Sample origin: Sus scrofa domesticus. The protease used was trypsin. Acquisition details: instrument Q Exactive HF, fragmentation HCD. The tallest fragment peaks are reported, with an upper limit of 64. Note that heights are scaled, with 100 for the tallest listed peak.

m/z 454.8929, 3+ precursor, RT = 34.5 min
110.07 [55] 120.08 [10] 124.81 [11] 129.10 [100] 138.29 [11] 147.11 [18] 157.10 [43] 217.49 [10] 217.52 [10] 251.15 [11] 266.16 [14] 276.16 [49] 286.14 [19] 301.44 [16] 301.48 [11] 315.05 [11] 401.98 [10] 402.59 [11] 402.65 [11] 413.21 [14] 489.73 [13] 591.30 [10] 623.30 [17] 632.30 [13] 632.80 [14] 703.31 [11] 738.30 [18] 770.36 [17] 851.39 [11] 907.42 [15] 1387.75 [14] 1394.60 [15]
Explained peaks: y2 (276.16); y3 (413.21); y6 (770.36); y7 (907.42); y8++ (489.73); y11++ (632.30); b2 (157.10); y11-H2O++ (623.30); a2 (129.10); int. IH (251.15); int. HK (266.16); int. GVE (286.14); imm H (110.07); y11++ iso1 (632.80)
Assignment: VGVEAHEDIHKE 99%
Elemental formula: C58H91N17O21
Precursor mass error: -0.5 ppm
Taxon: Sus scrofa
Precursor neutral mass: 1361.657 Da
Stretches of unproven order: V3-E4, E7-I9, K11-E12